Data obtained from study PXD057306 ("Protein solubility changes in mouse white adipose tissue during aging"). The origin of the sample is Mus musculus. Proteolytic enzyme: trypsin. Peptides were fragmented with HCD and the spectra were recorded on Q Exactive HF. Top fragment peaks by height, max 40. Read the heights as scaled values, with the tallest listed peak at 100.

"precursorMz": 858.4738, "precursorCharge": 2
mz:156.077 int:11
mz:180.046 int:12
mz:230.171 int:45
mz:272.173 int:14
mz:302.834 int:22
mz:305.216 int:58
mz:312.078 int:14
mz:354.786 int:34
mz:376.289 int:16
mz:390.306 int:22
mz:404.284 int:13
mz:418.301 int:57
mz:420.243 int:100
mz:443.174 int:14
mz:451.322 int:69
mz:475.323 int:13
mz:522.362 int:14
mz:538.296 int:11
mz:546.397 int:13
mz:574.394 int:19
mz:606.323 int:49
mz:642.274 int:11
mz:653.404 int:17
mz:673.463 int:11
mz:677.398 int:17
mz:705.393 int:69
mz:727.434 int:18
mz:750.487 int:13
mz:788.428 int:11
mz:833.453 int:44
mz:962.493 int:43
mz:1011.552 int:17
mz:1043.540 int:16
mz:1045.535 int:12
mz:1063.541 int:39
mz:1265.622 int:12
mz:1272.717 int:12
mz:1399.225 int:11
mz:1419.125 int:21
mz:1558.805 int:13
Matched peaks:
451.322	y1 +K(+304.21)
522.362	y2 +A
653.404	y3 +M
1011.552	y6 +QET
420.243	b1 +(+304.21)-D
606.323	b2 +W
705.393	b3 +V
833.453	b4 +Q
962.493	b5 +E
1063.541	b6 +T
1265.622	b8 +MA
1045.535	b6-H2O
677.398	a3
305.216	cleaved tag
Proposed sequence: (+304.21)-DWVQETMAK(+304.21) - near certain
Molecular formula: C64[13C]14H124N14[15N]4O22S | Intensity explained: 55% | Bonds covered: 8 of 8 | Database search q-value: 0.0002 | Source protein: Haptoglobin (Hp, Q61646) | Taxon: Mus musculus | Order not shown by the fragments: none
Probable co-eluting peptide: (+304.21)-IGVVGGSDFEK(+304.21) (2+, m/z 858.50): b2 475.323, b3 574.394, b4 673.463, y3 727.434, y7 1043.540